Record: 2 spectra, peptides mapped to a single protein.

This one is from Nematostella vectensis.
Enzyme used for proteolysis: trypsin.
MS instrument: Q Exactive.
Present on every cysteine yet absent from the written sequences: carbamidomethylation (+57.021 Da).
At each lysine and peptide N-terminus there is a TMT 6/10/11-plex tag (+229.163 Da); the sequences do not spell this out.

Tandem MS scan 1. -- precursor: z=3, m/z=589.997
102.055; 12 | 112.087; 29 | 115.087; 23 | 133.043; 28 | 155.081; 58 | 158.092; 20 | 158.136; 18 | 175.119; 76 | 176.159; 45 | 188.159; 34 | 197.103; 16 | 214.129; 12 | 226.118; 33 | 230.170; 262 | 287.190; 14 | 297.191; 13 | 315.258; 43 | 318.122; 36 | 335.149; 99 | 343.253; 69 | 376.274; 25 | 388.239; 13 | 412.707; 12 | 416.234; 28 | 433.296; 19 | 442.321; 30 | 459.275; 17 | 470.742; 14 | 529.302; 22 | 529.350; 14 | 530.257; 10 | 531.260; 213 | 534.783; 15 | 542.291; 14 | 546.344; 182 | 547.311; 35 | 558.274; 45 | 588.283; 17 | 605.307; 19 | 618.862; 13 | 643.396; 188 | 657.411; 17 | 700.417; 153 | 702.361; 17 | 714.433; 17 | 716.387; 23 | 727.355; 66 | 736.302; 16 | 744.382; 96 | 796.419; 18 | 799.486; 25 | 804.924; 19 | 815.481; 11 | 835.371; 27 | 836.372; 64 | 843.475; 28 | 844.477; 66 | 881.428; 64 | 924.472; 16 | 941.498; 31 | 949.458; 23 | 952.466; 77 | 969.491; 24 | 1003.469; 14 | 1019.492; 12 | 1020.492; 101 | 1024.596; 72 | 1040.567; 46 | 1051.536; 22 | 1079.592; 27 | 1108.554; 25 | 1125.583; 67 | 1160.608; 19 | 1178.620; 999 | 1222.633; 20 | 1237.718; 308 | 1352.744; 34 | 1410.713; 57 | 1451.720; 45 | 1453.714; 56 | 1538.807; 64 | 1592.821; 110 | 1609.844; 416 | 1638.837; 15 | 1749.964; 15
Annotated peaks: y1 376.274, y2 433.296, y3 546.344, y4 643.396, y5 700.417, y6 799.486, y9 1024.596, y11 1237.718, y12 1352.744, b1 287.190, b2 416.234, b3 531.260, b4 588.283, b5 744.382, b8 969.491, b9(2+) 534.783, b10 1125.583, b11 1222.633, b5-NH3 727.355, b6-NH3(2+) 412.707, b7-NH3 881.428, b8-NH3 952.466, b9-NH3 1051.536, b10-NH3 1108.554, a2 388.239, a5 716.387, a8 941.498, int(PGA) 226.118, imm. E 102.055, imm. R-NH3 112.087, tag ion 230.170
Assignment: GEDGRPGAVGPP[Oxidation]GK
Confidence: 0.90

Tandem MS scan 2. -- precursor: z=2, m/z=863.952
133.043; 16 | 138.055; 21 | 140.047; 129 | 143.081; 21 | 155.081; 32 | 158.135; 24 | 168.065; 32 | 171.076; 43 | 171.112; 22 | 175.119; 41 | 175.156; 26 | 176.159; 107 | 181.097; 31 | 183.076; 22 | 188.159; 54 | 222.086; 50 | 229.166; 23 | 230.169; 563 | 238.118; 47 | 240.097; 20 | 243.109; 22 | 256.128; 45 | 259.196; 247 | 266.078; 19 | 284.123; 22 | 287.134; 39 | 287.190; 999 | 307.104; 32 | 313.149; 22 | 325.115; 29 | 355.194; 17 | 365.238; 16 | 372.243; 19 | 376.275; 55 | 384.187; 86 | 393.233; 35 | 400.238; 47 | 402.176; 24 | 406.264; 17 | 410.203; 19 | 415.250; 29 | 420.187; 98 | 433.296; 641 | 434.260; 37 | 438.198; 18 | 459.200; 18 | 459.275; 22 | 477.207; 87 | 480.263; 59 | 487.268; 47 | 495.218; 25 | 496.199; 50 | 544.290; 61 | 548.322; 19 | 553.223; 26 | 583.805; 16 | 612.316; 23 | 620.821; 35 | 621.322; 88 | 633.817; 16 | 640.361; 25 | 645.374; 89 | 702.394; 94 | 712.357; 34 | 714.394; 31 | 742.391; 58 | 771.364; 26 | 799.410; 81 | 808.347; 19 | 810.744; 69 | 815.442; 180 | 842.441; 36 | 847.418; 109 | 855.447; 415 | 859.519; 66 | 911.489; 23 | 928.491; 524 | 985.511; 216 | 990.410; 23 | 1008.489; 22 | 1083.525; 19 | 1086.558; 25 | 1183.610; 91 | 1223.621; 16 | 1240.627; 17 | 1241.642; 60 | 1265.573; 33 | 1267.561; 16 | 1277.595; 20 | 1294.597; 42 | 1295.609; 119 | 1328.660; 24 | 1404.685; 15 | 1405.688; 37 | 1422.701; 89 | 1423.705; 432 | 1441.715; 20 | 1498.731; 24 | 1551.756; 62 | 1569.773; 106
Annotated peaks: y1 376.275, y2 433.296, y3 548.322, y4 645.374, y5 702.394, y6 815.442, y7 928.491, y8 985.511, y9 1086.558, y10 1183.610, y11 1240.627, y11(2+) 620.821, b1 287.190, b2 400.238, b3 487.268, b4 544.290, b6 742.391, b7 799.410, b12 1294.597, y13-H2O 1422.701, a1 259.196, a2 372.243, a3 459.275, a6 714.394, int(GP[Oxidation]-CO) 143.081, int(GP) 155.081, int(GP[Oxidation]) 171.076, int(GPT-H2O) 238.118, int(GPT) 256.128, int(GP[Oxidation]P[Oxidation]) 284.123, int(GPTG) 313.149, int(P[Oxidation]P[Oxidation]GPD) 496.199, int(P[Oxidation]P[Oxidation]GPDG) 553.223, tag ion 230.169
Assignment: GP[Oxidation]SGPTGP[Oxidation]P[Oxidation]GPDGK
Confidence: 0.90

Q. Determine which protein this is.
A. Fibrillar collagen NC1 domain-containing protein (NEMVEDRAFT_v1g205652, A7S288).

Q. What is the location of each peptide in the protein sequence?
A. GPSGPTGPPGPDGK (488-501), GEDGRPGAVGPPGK (854-867).

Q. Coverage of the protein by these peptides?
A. 2% of the protein: 28 of 1448 residues.